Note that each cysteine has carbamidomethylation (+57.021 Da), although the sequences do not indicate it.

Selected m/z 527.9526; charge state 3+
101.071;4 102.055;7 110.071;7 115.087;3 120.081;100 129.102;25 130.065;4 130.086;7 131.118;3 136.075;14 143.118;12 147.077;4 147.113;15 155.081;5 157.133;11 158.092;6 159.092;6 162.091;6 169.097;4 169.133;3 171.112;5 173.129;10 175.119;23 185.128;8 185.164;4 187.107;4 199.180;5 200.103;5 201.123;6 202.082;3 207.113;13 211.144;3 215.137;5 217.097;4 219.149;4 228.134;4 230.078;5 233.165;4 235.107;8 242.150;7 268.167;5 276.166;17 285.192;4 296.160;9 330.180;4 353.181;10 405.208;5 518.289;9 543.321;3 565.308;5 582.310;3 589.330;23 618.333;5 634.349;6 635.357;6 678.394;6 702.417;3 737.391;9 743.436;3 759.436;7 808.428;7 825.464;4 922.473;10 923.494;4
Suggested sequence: FSLAGALNAGFKETR
Conf.: 0.99
Mods: none
Monoisotopic mass: 1580.8311 Da
Precursor error: +3.1 ppm
Explained intensity: 49%
Bond coverage: 8 of 14
Protein: Glial fibrillary acidic protein (GFAP, P14136)
Taxon: Homo sapiens
Residues the ladder does not order: F1-S2, L3-A4, G5-L7, G10-K12
Matched peaks:
120.081	imm. F
175.119	y1
276.166	y2
207.113	a2
157.133	int LA-CO
922.473	y8
173.129	int SL-CO
737.391	y6
235.107	b2
185.128	int LA
808.428	y7
102.055	imm. E
242.150	int LAG
201.123	int SL
158.092	y1-NH3
200.103	int AGA
405.208	y3
228.134	int LN
217.097	b2-H2O
330.180	b3-H2O
582.310	y11^2

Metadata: Sample source (organism): Homo sapiens. The sample: run type: fraction series; material: post-mortem brain tissue; clinical group: dementia; fraction: ERLIC fraction 04. Fragmentation was done with HCD.